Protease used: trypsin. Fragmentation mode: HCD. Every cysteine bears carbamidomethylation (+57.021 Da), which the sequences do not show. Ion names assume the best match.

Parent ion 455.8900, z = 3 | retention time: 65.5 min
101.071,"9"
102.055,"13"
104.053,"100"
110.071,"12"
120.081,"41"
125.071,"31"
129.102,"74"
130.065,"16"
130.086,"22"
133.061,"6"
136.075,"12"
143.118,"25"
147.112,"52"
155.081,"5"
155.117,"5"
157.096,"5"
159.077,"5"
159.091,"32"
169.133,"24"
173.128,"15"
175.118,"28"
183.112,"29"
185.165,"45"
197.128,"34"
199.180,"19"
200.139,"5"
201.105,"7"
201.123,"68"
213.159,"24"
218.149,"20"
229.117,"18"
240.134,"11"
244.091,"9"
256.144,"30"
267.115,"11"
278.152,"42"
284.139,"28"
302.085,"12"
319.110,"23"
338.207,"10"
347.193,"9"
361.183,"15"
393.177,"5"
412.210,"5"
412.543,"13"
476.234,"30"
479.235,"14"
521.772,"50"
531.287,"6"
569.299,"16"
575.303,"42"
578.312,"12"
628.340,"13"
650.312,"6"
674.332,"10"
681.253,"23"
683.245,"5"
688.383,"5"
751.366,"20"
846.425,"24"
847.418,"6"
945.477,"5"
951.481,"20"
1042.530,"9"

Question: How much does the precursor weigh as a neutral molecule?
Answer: Taking the proton mass 1.00728 off the m/z and then multiplying by 3 gives 1364.648 Da.

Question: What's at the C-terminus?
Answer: K, that is, lysine.

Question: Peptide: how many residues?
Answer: Peptide length = 11 residues.

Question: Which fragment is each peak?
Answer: 102.055 is imm. E | 104.053 is imm. M | 129.102 is y_1-H2O | 130.086 is y_1-NH3 | 147.112 is y_1 | 159.091 is imm. W | 201.105 is a_2 | 278.152 is y_2 | 393.177 is y_3 | 412.210 is y_10 3+ | 650.312 is y_5 | 751.366 is y_6 | 846.425 is y_7-H2O | 847.418 is y_7-NH3 | 951.481 is y_8

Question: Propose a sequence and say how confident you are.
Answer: MPWSITEKDMK
Confidence: 99%